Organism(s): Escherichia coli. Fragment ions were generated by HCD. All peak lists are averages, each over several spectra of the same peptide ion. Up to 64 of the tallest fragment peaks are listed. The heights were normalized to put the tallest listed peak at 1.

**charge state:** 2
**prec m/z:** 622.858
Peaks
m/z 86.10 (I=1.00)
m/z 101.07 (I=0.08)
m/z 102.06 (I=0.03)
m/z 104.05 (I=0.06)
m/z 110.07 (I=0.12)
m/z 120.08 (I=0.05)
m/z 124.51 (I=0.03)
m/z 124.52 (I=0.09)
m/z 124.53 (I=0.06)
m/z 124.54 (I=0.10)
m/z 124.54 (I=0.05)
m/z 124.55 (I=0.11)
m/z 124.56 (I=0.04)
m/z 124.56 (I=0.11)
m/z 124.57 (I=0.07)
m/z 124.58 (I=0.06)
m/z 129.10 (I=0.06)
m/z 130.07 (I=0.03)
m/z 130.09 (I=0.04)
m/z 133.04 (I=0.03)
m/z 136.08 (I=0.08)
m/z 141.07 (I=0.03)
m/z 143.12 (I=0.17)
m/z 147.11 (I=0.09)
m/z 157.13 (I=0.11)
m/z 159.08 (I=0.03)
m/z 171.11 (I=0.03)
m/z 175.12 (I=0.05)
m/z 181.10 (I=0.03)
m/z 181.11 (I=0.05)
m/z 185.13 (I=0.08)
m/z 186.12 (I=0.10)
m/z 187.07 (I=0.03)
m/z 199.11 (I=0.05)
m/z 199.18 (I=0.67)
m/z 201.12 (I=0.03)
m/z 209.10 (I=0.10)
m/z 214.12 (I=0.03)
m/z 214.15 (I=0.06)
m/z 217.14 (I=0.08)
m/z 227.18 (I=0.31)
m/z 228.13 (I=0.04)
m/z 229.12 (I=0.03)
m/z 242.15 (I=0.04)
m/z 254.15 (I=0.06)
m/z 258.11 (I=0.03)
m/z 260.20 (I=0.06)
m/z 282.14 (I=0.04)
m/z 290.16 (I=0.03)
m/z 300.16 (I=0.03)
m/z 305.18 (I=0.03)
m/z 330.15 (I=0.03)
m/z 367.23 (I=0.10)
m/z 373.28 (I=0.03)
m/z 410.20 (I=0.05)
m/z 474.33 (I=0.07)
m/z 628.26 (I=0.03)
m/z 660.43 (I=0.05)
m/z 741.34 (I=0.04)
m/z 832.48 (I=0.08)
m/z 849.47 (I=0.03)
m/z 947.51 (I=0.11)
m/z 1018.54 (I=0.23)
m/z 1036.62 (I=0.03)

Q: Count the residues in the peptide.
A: The peptide is 12 residues long.

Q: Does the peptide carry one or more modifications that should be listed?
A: Negative.

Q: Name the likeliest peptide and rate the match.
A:
1. LLADGDSVTIIK (confidence 0.99)

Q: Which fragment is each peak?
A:
ion	m/z
y1 +K	147.11
y2 +I	260.20
y3 +I	373.28
y4 +T	474.33
y6 +SV	660.43
y8 +GD	832.48
y9 +D	947.51
y10 +A	1018.54
b2 +LL	227.18
y1-H2O	129.10
y1-NH3	130.09
a2	199.18
int(LA-CO)	157.13
int(AD-CO)	159.08
int(LA)	185.13
int(AD)	187.07
int(VT)	201.12
int(LAD)	300.16
L/I immonium	86.10

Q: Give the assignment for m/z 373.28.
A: m/z 373.28 represents y3, namely the last 3 residues (IIK), charge 1+.

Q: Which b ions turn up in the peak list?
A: b2.

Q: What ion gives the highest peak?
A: That's L/I immonium at m/z 86.10, in other words the immonium ion of leucine or isoleucine.